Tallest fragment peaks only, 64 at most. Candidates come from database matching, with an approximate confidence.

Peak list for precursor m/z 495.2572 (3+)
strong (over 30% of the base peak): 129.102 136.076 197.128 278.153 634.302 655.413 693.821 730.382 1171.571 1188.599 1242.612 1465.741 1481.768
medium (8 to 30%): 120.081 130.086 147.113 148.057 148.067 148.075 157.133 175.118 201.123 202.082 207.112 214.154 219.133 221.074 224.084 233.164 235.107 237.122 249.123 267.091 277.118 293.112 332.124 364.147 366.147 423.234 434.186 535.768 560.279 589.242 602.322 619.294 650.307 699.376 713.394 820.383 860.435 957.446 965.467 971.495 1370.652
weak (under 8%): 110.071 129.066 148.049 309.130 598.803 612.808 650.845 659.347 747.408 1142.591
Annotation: 1242.612: y11 | 1188.599: b11-H2O | 278.153: y2 | 129.102: y1-H2O | 1171.571: y10 | 957.446: y8 | 147.113: y1 | 535.768: y9^2 | 820.383: y7 | 214.154: a2 | 130.086: y1-NH3 | 423.234: b8-H2O^2 | 110.071: imm. H | 612.808: y11-H2O^2
Putative IDs:
  QIATLHAQVT[Formyl]DMK: 80%
Observed mass: 1482.750 Da

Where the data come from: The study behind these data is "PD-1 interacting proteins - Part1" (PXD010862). Biological source: Mus musculus. The study identifies proteins interacting with the coinhibitory receptor PD-1 in primary mouse CD4+ effector T cells by affinity purification of endogenously Twin-Strep-tagged PD-1 followed by mass spectrometry. Cells from PD-1-OST knock-in mice and from wild-type control mice were left unstimulated or treated with pervanadate for 2, 5 or 15 min, in three independent biological replicates. Sample details: material: CD4+ effector T cells; extract: Strep-Tactin affinity purification of PD-1 complexes. Peptides were generated by digestion with trypsin. Spectra were acquired on Orbitrap Fusion Lumos. These are deconvoluted peaks, so an ion of higher charge, the precursor included, can appear at its 1+ m/z.